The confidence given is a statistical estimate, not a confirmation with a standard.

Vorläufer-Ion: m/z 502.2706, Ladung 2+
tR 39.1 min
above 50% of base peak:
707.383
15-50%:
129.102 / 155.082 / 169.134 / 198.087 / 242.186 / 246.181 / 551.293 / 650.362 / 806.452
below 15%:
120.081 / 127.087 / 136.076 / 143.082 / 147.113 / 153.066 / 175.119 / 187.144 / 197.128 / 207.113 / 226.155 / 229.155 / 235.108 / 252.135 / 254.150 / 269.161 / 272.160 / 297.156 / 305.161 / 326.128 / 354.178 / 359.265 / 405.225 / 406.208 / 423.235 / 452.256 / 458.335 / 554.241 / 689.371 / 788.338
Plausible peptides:
- [Carbamyl]-GPVGVQTFR [99%]
Elemental formula: C44H70N14O13; Intensity explained: 56%; Cleavages seen: 7 of 8; Precursor neutral mass: 1002.527 Da
Ions assigned:
y1+	175.119
y3+	423.235
y4+	551.293
y5+	650.362
y6+	707.383
y7+	806.452
y8++	452.256
b2+	198.087
b3+	297.156
b4+	354.178
y2-NH3+	305.161
y3-H2O+	405.225
y3-NH3+	406.208
y6-H2O+	689.371
a3+	269.161
int(PV-CO)	169.134
int(PV)	197.128
int(PVG)	254.150
immonium F	120.081

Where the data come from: The sample was prepared from Homo sapiens. Sample details: clinical group: histologically normal; time: adult; material: monocytes; extract: basic reversed-phase peptide fractionation; method: basic reversed-phase fractionation, LTQ Orbitrap Elite; fraction: 06. The peptides result from digestion with trypsin. Which fragmentation method? HCD.